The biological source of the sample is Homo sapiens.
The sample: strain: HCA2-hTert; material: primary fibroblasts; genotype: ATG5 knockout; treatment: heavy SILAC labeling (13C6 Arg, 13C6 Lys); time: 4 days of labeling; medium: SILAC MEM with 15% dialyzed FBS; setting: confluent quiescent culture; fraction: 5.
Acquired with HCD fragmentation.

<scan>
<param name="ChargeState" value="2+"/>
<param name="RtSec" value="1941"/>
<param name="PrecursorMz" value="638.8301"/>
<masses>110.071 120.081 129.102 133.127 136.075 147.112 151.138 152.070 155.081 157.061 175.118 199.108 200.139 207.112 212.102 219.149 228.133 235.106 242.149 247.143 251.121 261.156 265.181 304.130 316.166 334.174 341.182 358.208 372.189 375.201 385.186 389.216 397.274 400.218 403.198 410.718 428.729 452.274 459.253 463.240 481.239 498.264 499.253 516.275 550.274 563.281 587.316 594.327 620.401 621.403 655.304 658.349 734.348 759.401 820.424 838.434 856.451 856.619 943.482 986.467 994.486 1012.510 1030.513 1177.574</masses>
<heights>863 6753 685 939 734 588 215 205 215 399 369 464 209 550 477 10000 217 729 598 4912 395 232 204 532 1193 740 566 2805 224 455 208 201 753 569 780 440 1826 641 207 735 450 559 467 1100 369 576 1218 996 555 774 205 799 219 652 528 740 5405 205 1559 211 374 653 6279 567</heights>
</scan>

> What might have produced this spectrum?
VFSSPTAAGTPNK
Chance of being right: 0.99

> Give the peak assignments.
[(147.11, "y1"), (261.16, "y2"), (358.21, "y3"), (459.25, "y4"), (516.28, "y5"), (587.32, "y6"), (658.35, "y7"), (759.40, "y8"), (856.45, "y9"), (428.73, "y9 2+"), (943.48, "y10"), (1030.51, "y11"), (1177.57, "y12"), (247.14, "b2"), (334.17, "b3"), (129.10, "y1-H2O"), (341.18, "y3-NH3"), (498.26, "y5-H2O"), (499.25, "y5-NH3"), (838.43, "y9-H2O"), (463.24, "y10-H2O 2+"), (1012.51, "y11-H2O"), (316.17, "b3-H2O"), (403.20, "b4-H2O"), (219.15, "a2"), (199.11, "int. PT"), (207.11, "int. FS-CO"), (212.10, "int. PN"), (235.11, "int. FS"), (120.08, "imm F")]

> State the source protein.
Caldesmon (CALD1, Q05682), residues 721 to 733.

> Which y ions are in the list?
y1, y2, y3, y4, y5, y6, y7, y8, y9, y10, y11 and y12.

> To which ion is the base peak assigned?
m/z 219.149 corresponds to a2, i.e. the first 2 residues (VF), charge 1+, minus CO.